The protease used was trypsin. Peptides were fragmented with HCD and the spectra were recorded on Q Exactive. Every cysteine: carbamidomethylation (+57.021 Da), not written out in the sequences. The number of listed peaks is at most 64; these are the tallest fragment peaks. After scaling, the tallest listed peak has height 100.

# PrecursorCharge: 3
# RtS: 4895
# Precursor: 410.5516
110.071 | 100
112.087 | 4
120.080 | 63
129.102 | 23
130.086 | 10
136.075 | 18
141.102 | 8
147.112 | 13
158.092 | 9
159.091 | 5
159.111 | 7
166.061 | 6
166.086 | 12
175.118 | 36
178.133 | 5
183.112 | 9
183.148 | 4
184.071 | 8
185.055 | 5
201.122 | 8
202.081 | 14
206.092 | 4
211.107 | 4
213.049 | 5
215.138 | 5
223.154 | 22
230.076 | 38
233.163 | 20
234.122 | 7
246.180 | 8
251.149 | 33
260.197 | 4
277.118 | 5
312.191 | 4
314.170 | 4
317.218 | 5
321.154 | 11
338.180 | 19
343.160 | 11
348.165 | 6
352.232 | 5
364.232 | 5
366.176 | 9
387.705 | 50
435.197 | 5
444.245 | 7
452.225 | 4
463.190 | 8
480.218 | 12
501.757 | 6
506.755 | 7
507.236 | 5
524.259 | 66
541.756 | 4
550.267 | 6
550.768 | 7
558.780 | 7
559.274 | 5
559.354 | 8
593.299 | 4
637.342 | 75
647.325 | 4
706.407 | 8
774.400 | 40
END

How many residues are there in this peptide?
9 residues.

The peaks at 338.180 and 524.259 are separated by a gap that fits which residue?
It works out to 186.079, which fits tryptophan (W) (residue mass 186.079).

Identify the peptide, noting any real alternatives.
INDLHIWYR
Chance of being right: 0.99

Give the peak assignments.
110.071 → imm H
637.342 → y4
524.259 → y3
387.705 → y5^2
774.400 → y5
230.076 → internal ND
175.118 → y1
251.149 → internal LH
223.154 → internal LH-CO
338.180 → y2
136.075 → imm Y
202.081 → internal ND-CO
480.218 → internal NDLH
343.160 → b3
321.154 → y2-NH3
366.176 → internal DLH
158.092 → y1-NH3
558.780 → y8^2
550.768 → y8-NH3^2+i
444.245 → y6^2
550.267 → y8-NH3^2
501.757 → y7^2
159.091 → imm W
507.236 → y3-NH3
364.232 → internal LHI
593.299 → b5
112.087 → imm R-NH3
211.107 → b2-NH3

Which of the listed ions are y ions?
y1, y2, y3, y4, y5, y6, y7 and y8.

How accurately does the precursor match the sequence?
We calculate m/z 410.5524, so the error is -1.9 ppm.